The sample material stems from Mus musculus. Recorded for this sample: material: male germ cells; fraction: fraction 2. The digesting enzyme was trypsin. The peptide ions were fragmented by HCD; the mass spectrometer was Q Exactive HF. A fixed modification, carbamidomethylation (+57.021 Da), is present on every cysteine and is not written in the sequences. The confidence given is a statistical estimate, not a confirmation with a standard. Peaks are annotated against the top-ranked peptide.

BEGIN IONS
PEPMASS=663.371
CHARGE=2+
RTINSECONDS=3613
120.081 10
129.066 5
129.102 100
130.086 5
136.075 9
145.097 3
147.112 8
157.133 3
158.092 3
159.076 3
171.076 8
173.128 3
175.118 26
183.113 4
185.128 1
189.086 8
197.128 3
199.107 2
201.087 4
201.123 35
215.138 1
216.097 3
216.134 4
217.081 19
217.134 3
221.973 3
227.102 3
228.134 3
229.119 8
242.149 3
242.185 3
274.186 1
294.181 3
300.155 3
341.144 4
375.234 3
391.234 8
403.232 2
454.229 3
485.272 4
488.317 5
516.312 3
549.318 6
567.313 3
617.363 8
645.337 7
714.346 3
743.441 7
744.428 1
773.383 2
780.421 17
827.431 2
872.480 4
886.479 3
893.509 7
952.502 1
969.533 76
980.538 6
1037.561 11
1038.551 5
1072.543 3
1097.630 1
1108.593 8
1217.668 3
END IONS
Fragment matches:
175.118	y1 +R
403.232	y3 +ID
516.312	y4 +L
743.441	y6 +NI
872.480	y7 +E
969.533	y8 +P
485.272	y8++
1097.630	y9 +K
549.318	y9++
229.119	b2 +DI
158.092	y1-NH3
952.502	y8-NH3
567.313	b10-H2O++
201.123	a2
341.144	int PEN
454.229	int PENI
Proposed peptide: DIKPENILIDR, probability 0.65 or DLKPENILLDR, probability 0.35
Leucine and isoleucine cannot be told apart here.